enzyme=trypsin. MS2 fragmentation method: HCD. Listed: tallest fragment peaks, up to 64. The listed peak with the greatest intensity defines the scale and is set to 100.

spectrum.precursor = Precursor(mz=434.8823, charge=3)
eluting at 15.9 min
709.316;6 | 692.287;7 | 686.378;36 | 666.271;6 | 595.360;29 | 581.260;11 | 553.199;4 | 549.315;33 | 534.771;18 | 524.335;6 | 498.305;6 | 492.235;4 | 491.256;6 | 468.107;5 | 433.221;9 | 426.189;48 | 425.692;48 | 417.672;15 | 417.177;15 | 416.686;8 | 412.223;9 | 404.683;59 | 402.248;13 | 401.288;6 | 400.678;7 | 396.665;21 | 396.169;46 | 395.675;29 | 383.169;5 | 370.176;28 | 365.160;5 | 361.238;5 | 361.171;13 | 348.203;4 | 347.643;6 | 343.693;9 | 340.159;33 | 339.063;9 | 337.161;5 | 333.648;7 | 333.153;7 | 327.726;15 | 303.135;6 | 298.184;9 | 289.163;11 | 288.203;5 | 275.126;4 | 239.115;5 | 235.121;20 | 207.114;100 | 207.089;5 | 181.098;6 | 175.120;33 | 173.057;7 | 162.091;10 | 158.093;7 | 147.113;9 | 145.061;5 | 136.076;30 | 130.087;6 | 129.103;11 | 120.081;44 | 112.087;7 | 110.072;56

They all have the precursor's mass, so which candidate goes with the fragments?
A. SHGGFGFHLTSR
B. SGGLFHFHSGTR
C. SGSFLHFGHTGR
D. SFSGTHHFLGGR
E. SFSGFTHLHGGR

D
Match counts for b and y ions: 1 for A, 2 for B, 2 for C, 9 for D and 4 for E.

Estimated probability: 0.99
Fragment ions:
110.072	H immonium
112.087	R-NH3 immonium
120.081	F immonium
158.093	y1-NH3
175.120	y1
207.114	a2
289.163	y3
343.693	y6(2+)
383.169	internal SGTH
402.248	y4
412.223	y7(2+)
491.256	y9(2+)
534.771	y10(2+)
549.315	y5
686.378	y6